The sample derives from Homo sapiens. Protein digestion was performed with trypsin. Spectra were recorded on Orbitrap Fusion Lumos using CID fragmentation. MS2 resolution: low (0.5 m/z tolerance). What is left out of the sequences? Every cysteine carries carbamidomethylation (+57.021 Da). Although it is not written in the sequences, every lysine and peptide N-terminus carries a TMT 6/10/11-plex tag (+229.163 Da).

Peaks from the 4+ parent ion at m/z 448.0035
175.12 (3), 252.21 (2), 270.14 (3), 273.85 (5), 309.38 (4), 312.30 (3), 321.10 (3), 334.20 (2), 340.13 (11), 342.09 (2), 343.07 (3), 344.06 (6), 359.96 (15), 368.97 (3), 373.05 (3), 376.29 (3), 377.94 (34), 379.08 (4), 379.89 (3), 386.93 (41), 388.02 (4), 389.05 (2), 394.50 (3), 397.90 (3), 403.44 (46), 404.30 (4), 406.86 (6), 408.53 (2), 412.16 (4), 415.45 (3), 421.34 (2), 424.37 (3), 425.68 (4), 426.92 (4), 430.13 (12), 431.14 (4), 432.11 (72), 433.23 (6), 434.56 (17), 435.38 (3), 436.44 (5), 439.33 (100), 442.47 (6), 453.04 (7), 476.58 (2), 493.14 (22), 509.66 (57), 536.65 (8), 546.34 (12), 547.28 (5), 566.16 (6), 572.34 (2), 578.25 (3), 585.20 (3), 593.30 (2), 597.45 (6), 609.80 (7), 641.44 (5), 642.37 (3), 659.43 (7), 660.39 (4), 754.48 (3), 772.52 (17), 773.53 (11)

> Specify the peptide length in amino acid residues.
15 residues.

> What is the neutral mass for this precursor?
1787.985 Da, obtained as 4 × (m/z − 1.00728).

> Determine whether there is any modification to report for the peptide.
No, none to report.

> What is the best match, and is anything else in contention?
GTPSSLLVSTAPHHR (99%)

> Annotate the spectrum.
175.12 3 y1
252.21 2 none
270.14 3 none
273.85 5 none
309.38 4 none
312.30 3 y2
321.10 3 none
334.20 2 none
340.13 11 y9^3
342.09 2 none
343.07 3 none
344.06 6 none
359.96 15 y6^2
368.97 3 none
373.05 3 none
376.29 3 none
377.94 34 y10^3
379.08 4 none
379.89 3 none
386.93 41 b6^2
388.02 4 none
389.05 2 none
394.50 3 none
397.90 3 none
403.44 46 y7^2
404.30 4 none
406.86 6 none
408.53 2 none
412.16 4 none
415.45 3 none
421.34 2 none
424.37 3 none
425.68 4 none
426.92 4 none
430.13 12 none
431.14 4 none
432.11 72 none
433.23 6 none
434.56 17 b7-18^2
435.38 3 none
436.44 5 none
439.33 100 none
442.47 6 none
453.04 7 none
476.58 2 none
493.14 22 b8^2
509.66 57 y9^2
536.65 8 b9^2
546.34 12 y4
547.28 5 y4+i
566.16 6 none
572.34 2 b4
578.25 3 none
585.20 3 none
593.30 2 none
597.45 6 none
609.80 7 none
641.44 5 none
642.37 3 none
659.43 7 b5
660.39 4 none
754.48 3 none
772.52 17 b6
773.53 11 b6+i